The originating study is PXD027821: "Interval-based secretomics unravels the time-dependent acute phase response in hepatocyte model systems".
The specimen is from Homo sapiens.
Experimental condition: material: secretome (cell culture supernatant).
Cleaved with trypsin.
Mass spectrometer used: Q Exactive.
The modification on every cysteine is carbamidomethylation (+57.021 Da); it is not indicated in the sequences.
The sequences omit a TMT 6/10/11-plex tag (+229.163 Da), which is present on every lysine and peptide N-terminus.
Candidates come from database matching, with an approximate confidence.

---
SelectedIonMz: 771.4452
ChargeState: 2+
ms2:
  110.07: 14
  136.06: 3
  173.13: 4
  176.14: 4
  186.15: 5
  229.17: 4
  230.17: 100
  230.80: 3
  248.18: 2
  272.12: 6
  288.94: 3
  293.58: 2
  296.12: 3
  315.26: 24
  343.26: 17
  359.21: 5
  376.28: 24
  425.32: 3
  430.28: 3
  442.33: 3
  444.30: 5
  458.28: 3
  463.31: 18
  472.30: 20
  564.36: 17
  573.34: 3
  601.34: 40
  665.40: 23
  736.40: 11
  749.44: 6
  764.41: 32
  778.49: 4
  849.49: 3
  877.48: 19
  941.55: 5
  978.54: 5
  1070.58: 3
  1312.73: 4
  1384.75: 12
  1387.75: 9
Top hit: LEEYITTSK - very strong, 99%
PTMs: only the fixed ones | Molecular formula: C64[13C]8H118N12[15N]2O22 | Theoretical neutral mass: 1540.8754 Da | Precursor error: +0.3 ppm | Backbone bonds with an ion: 8 of 8 | Source protein: Structural maintenance of chromosomes protein 1A (SMC1A, Q14683) | Species: Homo sapiens | Measured neutral mass: 1540.876 Da | Residues whose order the peaks leave open: none
Annotated peaks:
376.28	y1 +K
463.31	y2 +S
564.36	y3 +T
665.40	y4 +T
778.49	y5 +I
941.55	y6 +Y
343.26	b1 +L
472.30	b2 +E
601.34	b3 +E
764.41	b4 +Y
877.48	b5 +I
978.54	b6 +T
315.26	a1
444.30	a2
573.34	a3
849.49	a5
230.17	cleaved tag